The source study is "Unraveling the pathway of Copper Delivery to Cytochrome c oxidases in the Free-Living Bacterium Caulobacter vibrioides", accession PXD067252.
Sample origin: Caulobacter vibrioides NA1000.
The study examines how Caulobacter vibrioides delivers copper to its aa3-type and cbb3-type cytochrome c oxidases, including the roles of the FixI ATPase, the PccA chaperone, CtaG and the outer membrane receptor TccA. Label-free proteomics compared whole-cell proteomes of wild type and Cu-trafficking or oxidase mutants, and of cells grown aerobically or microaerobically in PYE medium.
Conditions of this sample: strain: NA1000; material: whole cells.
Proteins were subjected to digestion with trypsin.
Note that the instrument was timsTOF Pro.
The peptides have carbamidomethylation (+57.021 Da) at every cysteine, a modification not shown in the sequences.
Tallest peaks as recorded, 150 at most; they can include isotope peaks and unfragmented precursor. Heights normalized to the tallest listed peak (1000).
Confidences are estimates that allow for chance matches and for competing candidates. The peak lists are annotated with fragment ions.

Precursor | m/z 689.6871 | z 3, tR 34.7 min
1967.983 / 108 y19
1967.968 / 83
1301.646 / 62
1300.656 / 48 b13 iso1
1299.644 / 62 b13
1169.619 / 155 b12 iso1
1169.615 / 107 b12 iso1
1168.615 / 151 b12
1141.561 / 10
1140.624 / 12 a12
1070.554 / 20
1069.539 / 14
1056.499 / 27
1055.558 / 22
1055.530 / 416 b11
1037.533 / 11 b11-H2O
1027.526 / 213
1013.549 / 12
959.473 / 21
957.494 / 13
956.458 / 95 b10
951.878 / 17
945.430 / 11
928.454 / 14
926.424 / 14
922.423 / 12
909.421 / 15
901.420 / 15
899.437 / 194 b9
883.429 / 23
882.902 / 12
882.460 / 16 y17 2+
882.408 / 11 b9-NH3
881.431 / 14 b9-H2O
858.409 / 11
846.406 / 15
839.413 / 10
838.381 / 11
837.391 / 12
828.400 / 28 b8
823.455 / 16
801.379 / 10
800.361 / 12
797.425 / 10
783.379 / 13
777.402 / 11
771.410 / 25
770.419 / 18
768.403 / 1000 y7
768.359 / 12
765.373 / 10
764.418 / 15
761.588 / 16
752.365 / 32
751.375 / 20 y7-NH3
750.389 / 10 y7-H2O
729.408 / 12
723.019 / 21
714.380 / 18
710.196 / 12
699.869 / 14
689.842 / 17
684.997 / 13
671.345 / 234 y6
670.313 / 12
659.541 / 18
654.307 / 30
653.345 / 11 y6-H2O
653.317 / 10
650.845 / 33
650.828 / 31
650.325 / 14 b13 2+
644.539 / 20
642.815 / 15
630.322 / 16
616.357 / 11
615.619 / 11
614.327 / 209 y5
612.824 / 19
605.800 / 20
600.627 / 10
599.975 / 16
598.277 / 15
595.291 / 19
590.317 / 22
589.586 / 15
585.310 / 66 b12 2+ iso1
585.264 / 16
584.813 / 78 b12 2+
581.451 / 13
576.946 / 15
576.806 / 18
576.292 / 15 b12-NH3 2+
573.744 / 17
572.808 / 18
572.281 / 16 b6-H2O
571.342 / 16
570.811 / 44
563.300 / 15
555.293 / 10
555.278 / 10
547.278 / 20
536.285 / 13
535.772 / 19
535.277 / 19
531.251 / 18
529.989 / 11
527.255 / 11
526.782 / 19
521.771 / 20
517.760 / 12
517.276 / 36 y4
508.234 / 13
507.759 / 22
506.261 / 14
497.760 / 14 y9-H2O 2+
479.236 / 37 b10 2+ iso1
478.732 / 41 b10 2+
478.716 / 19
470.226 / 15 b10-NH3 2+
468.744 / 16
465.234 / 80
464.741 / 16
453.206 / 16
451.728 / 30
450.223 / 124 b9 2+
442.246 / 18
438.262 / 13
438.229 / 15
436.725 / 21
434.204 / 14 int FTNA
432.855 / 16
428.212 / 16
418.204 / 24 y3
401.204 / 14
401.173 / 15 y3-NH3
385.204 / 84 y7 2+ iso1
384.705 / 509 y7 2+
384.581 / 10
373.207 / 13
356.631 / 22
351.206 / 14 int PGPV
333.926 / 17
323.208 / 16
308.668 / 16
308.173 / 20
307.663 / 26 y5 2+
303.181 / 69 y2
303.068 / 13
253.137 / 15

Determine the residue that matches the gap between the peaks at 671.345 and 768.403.
Difference 97.058, in line with proline (P) (residue mass 97.053).

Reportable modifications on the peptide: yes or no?
No reportable modification.

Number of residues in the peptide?
20 residues.

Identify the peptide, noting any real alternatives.
VGFTNAHTAGVIMPGPVDQR
Confidence: high, 99%

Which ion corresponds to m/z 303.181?
The peak at m/z 303.181 is assigned to y2, which represents the last 2 residues (QR), charge 1+.

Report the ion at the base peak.
Peak m/z 768.403 -> y7: the last 7 residues (PGPVDQR), charge 1+.